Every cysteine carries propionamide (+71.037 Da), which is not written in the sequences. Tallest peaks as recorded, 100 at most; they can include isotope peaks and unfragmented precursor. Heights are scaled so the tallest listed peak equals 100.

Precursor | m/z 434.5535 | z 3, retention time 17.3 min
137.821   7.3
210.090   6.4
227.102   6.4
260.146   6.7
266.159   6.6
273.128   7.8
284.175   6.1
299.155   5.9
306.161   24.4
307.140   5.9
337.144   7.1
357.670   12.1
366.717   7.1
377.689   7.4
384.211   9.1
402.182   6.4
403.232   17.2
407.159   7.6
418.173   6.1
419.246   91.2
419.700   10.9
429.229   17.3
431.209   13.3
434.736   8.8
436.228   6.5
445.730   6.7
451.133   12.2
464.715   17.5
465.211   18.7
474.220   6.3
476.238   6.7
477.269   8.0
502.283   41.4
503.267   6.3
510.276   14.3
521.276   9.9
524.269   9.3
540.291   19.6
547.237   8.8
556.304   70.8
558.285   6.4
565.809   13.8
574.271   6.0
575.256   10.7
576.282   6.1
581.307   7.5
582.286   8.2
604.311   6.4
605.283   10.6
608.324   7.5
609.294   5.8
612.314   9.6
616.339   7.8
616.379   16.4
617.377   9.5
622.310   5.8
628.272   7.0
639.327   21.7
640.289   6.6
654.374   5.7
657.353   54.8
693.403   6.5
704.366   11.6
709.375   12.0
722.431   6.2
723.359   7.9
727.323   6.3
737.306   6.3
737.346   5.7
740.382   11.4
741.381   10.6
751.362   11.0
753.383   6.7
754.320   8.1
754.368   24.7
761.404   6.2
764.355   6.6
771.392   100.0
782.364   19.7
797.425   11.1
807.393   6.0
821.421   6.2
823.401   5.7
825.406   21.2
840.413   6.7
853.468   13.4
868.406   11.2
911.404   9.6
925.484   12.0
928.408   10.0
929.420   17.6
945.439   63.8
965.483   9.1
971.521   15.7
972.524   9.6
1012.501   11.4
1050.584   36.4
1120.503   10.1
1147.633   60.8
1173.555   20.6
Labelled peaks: 306.16: y(2) +MR, 419.25: y(3) +L, 556.30: y(4) +H, 657.35: y(5) +T, 771.39: y(6) +N, 945.44: y(7) +C, 1173.56: y(9) +DL, 753.38: y(6)-H2O, 754.37: y(6)-NH3, 377.69: y(6)-NH3++, 928.41: y(7)-NH3, 464.72: y(7)-NH3++, 227.10: b(2)-NH3, 628.27: b(5)-NH3, 402.18: internal LCN
Match: KDLCNTHLMR
Probability: 99%
PTMs: only the fixed ones | Molecular formula: C53H92N18O16S2 | Calculated mass: 1300.6380 Da | Source protein: DNA-dependent protein kinase catalytic subunit (PRKDC, P78527) | Position in protein: 1361-1370 | Measured neutral mass: 1300.639 Da | Order not shown by the fragments: D2-L3, M9-R10

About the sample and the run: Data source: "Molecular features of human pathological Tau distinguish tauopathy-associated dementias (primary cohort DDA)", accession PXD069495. Source organism: Homo sapiens. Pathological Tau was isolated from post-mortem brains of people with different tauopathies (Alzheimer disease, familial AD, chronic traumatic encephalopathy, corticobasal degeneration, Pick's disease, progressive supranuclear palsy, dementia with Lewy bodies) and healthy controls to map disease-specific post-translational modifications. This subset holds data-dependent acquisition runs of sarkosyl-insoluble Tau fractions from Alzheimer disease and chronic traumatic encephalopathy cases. Recorded for this sample: material: cerebral cortex; clinical group: chronic traumatic encephalopathy; extract: sarkosyl-insoluble fraction. Enzyme: trypsin. The experiment used timsTOF Pro as its mass spectrometer.